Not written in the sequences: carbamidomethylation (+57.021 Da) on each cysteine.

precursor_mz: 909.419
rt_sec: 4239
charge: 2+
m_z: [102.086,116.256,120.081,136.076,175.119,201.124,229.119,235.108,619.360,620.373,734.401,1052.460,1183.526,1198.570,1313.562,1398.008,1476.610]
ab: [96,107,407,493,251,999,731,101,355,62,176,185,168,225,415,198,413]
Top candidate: DIIYDFSDDDMILSR (90%)
Formula: C79H120N18O29S; Calculated mass: 1816.8189 Da; Backbone bonds with an ion: 4 of 14; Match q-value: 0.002; Neutral mass: 1816.823 Da; Residues whose order the peaks leave open: D1-I2, I3-Y4, D5-D10, M11-S14
Peak identities: immonium F (120.081), immonium Y (136.076), y1 (175.119), a2 (201.124), b2 (229.119), int. FS (235.108), y5 (619.360), y11 (1313.562)

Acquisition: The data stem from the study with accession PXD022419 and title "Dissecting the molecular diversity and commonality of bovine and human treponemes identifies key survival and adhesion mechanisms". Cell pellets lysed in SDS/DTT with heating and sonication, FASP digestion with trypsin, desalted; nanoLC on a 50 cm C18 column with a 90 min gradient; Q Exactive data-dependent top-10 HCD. The peptides result from digestion with trypsin. Source instrument: Q Exactive.